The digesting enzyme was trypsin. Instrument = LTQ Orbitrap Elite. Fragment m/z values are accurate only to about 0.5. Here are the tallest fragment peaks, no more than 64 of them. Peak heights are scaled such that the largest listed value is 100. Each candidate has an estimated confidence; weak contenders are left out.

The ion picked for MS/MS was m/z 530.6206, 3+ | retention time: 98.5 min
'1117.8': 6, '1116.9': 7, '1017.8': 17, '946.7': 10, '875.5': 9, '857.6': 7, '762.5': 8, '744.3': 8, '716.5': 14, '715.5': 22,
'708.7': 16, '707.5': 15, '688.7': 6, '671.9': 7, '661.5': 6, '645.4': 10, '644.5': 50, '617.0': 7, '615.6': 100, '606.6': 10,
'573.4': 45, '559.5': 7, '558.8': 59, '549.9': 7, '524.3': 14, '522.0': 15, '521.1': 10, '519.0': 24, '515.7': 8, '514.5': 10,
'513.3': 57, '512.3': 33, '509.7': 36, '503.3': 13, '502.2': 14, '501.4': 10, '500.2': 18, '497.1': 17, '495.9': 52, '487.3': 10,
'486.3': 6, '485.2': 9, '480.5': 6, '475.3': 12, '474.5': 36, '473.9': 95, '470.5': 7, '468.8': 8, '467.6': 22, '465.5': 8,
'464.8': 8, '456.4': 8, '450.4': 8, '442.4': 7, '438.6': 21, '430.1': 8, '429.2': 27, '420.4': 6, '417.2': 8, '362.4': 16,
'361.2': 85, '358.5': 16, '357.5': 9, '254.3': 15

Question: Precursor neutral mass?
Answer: 1588.840 Da, calculated as (m/z − 1.00728) × 3.

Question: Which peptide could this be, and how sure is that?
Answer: SASLC[+57.0215]AATLAAVLWR (0.99)

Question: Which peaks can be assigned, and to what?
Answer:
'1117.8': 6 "?", '1116.9': 7 "?", '1017.8': 17 "?", '946.7': 10 "b10+", '875.5': 9 "b9+", '857.6': 7 "b9-H2O+", '762.5': 8 "b8+", '744.3': 8 "?", '716.5': 14 "?", '715.5': 22 "y6+",
'708.7': 16 "b14++", '707.5': 15 "y13-H2O++", '688.7': 6 "?", '671.9': 7 "?", '661.5': 6 "b7+", '645.4': 10 "y5+ isotope", '644.5': 50 "y5+", '617.0': 7 "?", '615.6': 100 "b13++", '606.6': 10 "b13-H2O++",
'573.4': 45 "y4+", '559.5': 7 "?", '558.8': 59 "b12++", '549.9': 7 "b12-H2O++", '524.3': 14 "?", '522.0': 15 "?", '521.1': 10 "?", '519.0': 24 "?", '515.7': 8 "?", '514.5': 10 "?",
'513.3': 57 "?", '512.3': 33 "?", '509.7': 36 "b11++", '503.3': 13 "?", '502.2': 14 "?", '501.4': 10 "?", '500.2': 18 "?", '497.1': 17 "?", '495.9': 52 "?", '487.3': 10 "?",
'486.3': 6 "?", '485.2': 9 "?", '480.5': 6 "?", '475.3': 12 "?", '474.5': 36 "y3+", '473.9': 95 "b10++", '470.5': 7 "?", '468.8': 8 "?", '467.6': 22 "?", '465.5': 8 "?",
'464.8': 8 "b10-H2O++", '456.4': 8 "y3-H2O+ or y8-H2O++", '450.4': 8 "?", '442.4': 7 "?", '438.6': 21 "b9++", '430.1': 8 "?", '429.2': 27 "b9-H2O++", '420.4': 6 "?", '417.2': 8 "?", '362.4': 16 "y2+ isotope",
'361.2': 85 "y2+", '358.5': 16 "y6++", '357.5': 9 "?", '254.3': 15 "?"

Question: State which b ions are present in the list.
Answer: b7, b8, b9, b10, b11, b12, b13 and b14.

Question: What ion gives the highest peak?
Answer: m/z 615.6 is labelled b13++, which refers to the first 13 residues (SASLCAATLAAVL), charge 2+.

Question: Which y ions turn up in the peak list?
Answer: y2, y3, y4, y5 and y6.

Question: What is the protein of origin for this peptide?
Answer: Hexokinase-2 (Hk2, O08528), residues 382 to 396.